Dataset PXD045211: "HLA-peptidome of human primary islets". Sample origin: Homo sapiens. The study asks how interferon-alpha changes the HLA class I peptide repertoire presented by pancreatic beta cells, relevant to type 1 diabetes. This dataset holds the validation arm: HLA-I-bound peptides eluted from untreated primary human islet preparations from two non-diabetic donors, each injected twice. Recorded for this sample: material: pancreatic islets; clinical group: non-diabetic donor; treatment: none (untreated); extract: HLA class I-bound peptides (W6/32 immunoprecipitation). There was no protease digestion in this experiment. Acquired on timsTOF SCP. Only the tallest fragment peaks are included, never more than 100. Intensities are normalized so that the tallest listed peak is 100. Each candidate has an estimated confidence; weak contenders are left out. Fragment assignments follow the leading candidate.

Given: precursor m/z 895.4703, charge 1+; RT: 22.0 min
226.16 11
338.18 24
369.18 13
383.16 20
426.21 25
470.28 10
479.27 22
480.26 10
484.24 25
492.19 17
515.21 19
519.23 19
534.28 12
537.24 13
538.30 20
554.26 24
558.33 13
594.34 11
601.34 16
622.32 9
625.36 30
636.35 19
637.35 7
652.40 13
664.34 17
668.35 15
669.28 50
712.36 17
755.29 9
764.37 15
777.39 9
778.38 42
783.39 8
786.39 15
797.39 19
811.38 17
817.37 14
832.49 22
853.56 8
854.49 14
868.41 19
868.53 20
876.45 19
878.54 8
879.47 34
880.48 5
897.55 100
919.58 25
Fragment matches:
- 369.18: y3
- 426.21: y4
- 537.24: y6-NH3
- 554.26: y6
- 664.34: b7
- 669.28: y7
- 764.37: y8-H2O
- 778.38: b8
Candidate sequences:
1. ILDAGGHNV | confident, 99%
Modifications: none; Share of listed intensity explained: 22%; Source protein: 26S proteasome non-ATPase regulatory subunit 1 (PSMD1, Q99460); Observed mass: 894.463 Da; Stretches of unproven order: A4-G5